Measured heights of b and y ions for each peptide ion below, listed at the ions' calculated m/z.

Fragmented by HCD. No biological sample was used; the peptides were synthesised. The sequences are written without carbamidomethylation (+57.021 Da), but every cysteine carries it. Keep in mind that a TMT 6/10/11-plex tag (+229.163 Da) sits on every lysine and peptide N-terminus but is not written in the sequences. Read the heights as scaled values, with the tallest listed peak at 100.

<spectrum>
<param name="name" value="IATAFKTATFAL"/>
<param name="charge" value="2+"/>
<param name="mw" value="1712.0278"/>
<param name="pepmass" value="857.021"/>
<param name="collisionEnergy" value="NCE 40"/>
<MZ>1370.788 1299.751 1198.703 1127.666 980.598 791.474 755.955 733.445 682.421 631.897 596.379 586.376 545.855 515.339 414.291 350.207 343.254 203.139 132.102</MZ>
<RelativeIntensity>5 2 3 3 6 5 10 26 31 33 32 43 30 46 60 1 100 6 3</RelativeIntensity>
<ann>"y11" "y10" "y9" "y8" "y7" "b11++" "b10++" "b5" "b9++" "b8++" "b7++" "b4" "b6++" "b3" "b2" "y3" "b1" "y2" "y1"</ann>
</spectrum>

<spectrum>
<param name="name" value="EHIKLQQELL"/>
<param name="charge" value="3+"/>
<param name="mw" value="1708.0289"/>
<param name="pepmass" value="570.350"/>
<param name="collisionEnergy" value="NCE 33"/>
<MZ>789.474 732.932 668.411 604.382 540.352 496.272 483.810 359.213 248.639 245.186 132.102</MZ>
<RelativeIntensity>13 100 38 78 42 20 52 3 3 13 13</RelativeIntensity>
<ann>"b9++" "b8++" "b7++" "b6++" "b5++" "b2" "b4++" "b1" "b2++" "y2" "y1"</ann>
</spectrum>

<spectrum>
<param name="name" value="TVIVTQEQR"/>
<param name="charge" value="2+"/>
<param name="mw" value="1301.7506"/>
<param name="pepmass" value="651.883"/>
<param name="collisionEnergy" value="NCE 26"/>
<MZ>1128.646 1000.588 972.547 873.479 871.545 760.395 743.486 661.326 642.439 560.279 543.370 432.220 430.286 331.218 303.178 175.119</MZ>
<RelativeIntensity>11 61 24 23 12 18 13 12 33 3 26 2 28 29 100 25</RelativeIntensity>
<ann>"b8" "b7" "y8" "y7" "b6" "y6" "b5" "y5" "b4" "y4" "b3" "y3" "b2" "b1" "y2" "y1"</ann>
</spectrum>

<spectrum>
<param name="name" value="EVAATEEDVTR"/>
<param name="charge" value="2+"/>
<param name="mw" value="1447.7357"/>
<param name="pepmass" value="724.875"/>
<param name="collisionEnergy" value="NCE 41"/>
<MZ>1274.631 1173.584 1090.537 1074.515 991.469 959.488 920.432 849.395 830.446 748.347 701.403 619.305 600.355 529.318 490.262 458.281 375.235 359.213 276.167 175.119</MZ>
<RelativeIntensity>7 4 31 55 27 11 16 13 22 7 28 26 50 49 27 46 100 95 15 71</RelativeIntensity>
<ann>"b10" "b9" "y10" "b8" "y9" "b7" "y8" "y7" "b6" "y6" "b5" "y5" "b4" "b3" "y4" "b2" "y3" "b1" "y2" "y1"</ann>
</spectrum>